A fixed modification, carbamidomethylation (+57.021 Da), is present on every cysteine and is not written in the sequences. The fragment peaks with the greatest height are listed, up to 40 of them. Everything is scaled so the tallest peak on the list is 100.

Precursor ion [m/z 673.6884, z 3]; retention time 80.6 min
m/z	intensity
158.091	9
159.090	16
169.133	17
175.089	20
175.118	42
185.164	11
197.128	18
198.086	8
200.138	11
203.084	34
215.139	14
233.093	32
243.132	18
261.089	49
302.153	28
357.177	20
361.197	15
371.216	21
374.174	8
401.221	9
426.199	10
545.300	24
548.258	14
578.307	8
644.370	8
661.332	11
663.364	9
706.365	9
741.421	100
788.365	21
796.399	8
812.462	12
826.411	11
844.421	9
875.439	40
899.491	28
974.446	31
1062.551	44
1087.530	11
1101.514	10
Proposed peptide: MAVVLDNTIYSAPVIQER 0.99
Calculated monoisotopic mass: 2018.0507 Da
Mass error: -3.6 ppm
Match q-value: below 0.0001
Protein: Protein translocase subunit SecD (secD, A0A0K2GGE0)
Species: Nitrospira moscoviensis
Order taken from the database: M1-A2, L5-T8, I15-E17
Ions assigned:
mz,ion
175.118,y1
545.300,y4
644.370,y5
741.421,y6
371.216,y6(2+)
812.462,y7
899.491,y8
1062.551,y9
203.084,b2
302.153,b3
401.221,b4
844.421,b8
158.091,y1-17
826.411,b8-18
175.089,a2
169.133,int PV-28
197.128,int PV
215.139,int TI

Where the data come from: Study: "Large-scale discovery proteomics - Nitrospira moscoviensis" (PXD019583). Organism(s): Nitrospira moscoviensis. Experimental condition: run type: fraction series; strain: M-1; genome: NZ_CP011801.1; material: cells; medium: NOB mineral salts medium with nitrite; setting: membrane bioreactor, steady state; extract: soluble protein fraction, high pH reversed-phase fractionated; fraction: high pH fraction 6. The proteins underwent trypsin digestion. Instrument for these spectra: Q Exactive.